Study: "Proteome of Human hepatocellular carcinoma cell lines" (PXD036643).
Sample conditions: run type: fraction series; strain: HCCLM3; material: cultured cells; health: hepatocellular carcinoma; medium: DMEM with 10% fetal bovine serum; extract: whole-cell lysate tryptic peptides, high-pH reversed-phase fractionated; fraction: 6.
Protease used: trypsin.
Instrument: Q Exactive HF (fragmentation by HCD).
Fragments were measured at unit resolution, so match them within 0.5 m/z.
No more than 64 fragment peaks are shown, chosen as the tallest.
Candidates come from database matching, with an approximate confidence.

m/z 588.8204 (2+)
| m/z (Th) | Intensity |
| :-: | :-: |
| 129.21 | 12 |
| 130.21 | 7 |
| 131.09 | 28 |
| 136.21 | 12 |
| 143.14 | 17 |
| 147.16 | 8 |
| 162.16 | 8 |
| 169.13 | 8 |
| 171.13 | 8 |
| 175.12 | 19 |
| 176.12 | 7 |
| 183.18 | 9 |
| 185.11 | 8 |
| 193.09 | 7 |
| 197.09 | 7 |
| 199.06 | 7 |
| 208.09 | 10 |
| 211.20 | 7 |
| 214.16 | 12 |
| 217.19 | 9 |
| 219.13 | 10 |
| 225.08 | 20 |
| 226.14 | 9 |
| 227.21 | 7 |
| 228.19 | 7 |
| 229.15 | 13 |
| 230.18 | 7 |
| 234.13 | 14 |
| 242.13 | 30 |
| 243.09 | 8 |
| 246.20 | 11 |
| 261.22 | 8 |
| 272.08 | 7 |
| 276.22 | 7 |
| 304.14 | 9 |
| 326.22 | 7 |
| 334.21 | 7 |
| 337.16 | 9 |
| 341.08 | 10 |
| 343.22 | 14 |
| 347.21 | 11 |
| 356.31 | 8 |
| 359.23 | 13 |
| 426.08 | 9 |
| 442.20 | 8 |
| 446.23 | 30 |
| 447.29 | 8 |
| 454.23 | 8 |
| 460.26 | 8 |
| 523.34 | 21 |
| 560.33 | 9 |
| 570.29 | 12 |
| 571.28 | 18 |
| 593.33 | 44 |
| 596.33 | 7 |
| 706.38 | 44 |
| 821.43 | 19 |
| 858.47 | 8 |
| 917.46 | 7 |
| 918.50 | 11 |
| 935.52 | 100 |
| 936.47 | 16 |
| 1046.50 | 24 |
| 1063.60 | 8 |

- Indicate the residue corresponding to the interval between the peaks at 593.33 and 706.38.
  Taking the difference yields 113.05, in agreement with leucine or isoleucine (L/I), residue mass 113.08.

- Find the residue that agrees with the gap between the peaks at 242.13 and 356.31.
  Between the peaks lies a gap of 114.18, matching asparagine (N), for which the residue mass is 114.04.

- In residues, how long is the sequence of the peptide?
  Residues: 10.

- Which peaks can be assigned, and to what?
  y1+ +R (175.12), y2+ +A (246.20), y3+ +L (359.23), y4+ +S (446.23), y5+ +F (593.33), y6+ +L (706.38), y7+ +D (821.43), y8+ +N (935.52), y9+ +Q (1063.60), b2+ +LQ (242.13), b3+ +N (356.31), y2-H2O+ (228.19), y2-NH3+ (229.15), y8-H2O+ (917.46), y9-NH3+ (1046.50), b2-NH3+ (225.08), b4-NH3+ (454.23), a2+ (214.16), y4+ M+1 (447.29), y8+ M+1 (936.47)

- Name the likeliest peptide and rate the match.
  {"LQNDLFSLAR": "99%"}

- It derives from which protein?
  Puromycin-sensitive aminopeptidase (NPEPPS, P55786), residues 618 to 627.